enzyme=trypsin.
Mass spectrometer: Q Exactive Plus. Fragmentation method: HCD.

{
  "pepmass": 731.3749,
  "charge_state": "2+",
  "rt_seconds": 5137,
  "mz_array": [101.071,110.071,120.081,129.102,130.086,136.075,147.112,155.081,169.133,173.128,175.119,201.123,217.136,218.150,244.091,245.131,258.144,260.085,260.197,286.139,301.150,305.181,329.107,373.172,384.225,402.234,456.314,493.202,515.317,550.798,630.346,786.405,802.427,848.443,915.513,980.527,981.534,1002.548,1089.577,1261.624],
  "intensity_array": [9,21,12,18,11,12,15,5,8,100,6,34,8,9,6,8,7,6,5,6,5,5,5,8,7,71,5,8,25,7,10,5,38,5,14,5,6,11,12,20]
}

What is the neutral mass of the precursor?
1460.735 Da; that is (m/z − 1.00728) times 2.

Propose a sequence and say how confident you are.
SLGDSSLATDLPSAK
Probability correct: 99%

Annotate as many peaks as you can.
173.128 -> a2; 402.234 -> y4; 802.427 -> y8; 201.123 -> b2; 515.317 -> y5; 1261.624 -> y13; 129.102 -> y1-H2O; 147.112 -> y1; 915.513 -> y9; 1089.577 -> y11; 1002.548 -> y10; 130.086 -> y1-NH3; 630.346 -> y6; 218.150 -> y2; 373.172 -> b4; 258.144 -> b3; 384.225 -> y4-H2O; 286.139 -> int. LGD; 260.085 -> int. GDS; 305.181 -> y3

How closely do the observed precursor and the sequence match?
theoretical_mz=731.3752; error=-0.4 ppm.

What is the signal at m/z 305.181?
m/z: 305.181 | Ion: y3 | Description: the last 3 residues (SAK), charge 1+

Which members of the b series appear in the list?
b2, b3 and b4.